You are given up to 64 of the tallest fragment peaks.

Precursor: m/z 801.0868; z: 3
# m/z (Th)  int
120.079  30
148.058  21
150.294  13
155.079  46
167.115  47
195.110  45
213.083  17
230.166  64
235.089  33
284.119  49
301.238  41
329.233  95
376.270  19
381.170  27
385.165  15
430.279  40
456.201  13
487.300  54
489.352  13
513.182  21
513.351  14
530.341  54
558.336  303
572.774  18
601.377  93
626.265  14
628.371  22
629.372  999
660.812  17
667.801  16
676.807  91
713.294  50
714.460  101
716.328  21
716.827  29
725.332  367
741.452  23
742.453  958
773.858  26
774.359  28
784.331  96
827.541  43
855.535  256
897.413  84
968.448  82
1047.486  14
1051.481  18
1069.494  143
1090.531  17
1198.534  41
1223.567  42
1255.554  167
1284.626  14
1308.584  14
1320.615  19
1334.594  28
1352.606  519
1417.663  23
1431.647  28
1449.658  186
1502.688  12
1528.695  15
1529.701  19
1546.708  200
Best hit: unassigned

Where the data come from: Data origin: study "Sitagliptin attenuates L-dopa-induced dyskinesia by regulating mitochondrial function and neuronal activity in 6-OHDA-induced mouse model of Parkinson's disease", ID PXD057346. organism=Mus musculus. Experimental condition: run type: fraction series; material: striatum; mixed conditions: vehicle + L-dopa and sitagliptin + L-dopa; fraction: fraction 03. Proteins were cut into peptides with trypsin. Tandem mass spectra were obtained on Orbitrap Exploris 240 by means of HCD fragmentation.